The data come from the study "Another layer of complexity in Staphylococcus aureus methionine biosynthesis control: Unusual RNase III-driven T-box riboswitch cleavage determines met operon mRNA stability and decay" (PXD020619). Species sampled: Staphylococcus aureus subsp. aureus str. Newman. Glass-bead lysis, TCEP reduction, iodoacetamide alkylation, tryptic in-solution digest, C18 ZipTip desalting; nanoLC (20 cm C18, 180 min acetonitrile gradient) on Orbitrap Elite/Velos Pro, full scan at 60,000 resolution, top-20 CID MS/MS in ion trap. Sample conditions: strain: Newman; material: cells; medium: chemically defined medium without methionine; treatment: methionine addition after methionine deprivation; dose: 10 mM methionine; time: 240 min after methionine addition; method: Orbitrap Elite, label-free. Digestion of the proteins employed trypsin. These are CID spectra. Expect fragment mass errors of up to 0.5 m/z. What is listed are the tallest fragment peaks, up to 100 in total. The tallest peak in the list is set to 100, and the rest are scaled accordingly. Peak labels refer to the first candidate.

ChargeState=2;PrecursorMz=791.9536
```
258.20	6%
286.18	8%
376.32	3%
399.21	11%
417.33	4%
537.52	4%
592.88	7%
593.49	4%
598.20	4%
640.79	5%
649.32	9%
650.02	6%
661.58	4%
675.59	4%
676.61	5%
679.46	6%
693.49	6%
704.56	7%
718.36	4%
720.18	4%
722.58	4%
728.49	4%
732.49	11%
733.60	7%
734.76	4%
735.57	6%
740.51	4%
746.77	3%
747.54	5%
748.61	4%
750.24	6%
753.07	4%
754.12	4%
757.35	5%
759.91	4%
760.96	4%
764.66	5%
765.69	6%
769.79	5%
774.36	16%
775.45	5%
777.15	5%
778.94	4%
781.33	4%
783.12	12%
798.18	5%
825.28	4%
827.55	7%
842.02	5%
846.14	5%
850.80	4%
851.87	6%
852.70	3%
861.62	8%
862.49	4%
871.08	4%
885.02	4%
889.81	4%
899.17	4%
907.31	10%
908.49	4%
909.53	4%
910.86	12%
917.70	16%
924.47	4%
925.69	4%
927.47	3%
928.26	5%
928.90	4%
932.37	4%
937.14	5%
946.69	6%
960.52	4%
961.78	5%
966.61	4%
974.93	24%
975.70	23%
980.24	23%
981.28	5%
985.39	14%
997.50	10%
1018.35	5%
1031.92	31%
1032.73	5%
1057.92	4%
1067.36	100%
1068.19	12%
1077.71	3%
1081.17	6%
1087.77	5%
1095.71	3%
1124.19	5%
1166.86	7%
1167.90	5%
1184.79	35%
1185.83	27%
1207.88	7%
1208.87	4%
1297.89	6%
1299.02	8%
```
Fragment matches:
376.32,y3 +QTK
675.59,y6 +SVI
732.49,y7 +G
861.62,y8 +E
1087.77,y10 +IL
1184.79,y11 +P
1297.89,y12 +L
649.32,y12 2+
286.18,b2 +(cam)-DI
399.21,b3 +L
722.58,b6 +PIL
1207.88,b11
704.56,b6-H2O
258.20,a2
783.12,precursor-H2O 2+
733.60,y7 isotope
862.49,y8 isotope
1185.83,y11 isotope
1208.87,b11 isotope
Proposed peptide: (cam)-DILPILEGSVIQTK
Confidence: likely
Lower-ranked matches: D(cam)ILPILEGSVIQTK - long shot
Too few site-determining ions to place the modification firmly.